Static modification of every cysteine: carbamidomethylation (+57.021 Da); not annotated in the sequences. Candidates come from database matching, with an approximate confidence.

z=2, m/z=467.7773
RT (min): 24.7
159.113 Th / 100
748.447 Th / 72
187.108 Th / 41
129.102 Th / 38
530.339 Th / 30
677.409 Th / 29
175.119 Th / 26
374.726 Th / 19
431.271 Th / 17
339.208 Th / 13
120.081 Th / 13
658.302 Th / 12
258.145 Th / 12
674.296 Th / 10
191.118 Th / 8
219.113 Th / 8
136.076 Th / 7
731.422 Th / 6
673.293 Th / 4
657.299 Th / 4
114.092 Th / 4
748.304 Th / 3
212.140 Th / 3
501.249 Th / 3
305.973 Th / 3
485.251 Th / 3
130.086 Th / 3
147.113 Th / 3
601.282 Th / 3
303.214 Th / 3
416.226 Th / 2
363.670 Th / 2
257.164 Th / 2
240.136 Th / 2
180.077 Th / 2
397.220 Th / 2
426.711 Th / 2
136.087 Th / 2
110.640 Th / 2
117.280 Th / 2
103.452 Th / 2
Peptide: SVAFVQKR [firm, 99%]
Formula: C42H71N13O11
Mass error: +0.5 ppm
Explained intensity: 77%
From protein: Kynurenine formamidase (AFMID, Q63HM1)
Location: 144-151
Taxon: Homo sapiens
Observed mass: 933.540 Da
Ions assigned: immonium F = 120.08 | a2+ = 159.11 | y1+ = 175.12 | b2+ = 187.11 | internal-AF-CO = 191.12 | internal-AF = 219.11 | b3-H2O+ = 240.14 | y4-NH3++ = 257.16 | b3+ = 258.15 | y2+ = 303.21 | y5++ = 339.21 | y6++ = 374.73 | y3+ = 431.27 | y4+ = 530.34 | y5+ = 677.41 | y6-NH3+ = 731.42 | y6+ = 748.45

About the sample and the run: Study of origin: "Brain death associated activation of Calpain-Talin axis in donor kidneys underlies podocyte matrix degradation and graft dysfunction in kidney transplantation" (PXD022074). The sample comes from Homo sapiens. Recorded for this sample: run type: fraction series; material: kidney cortex biopsy, pooled; fraction: gel slice 18. Enzyme: trypsin. Instrument for these spectra: Q Exactive HF.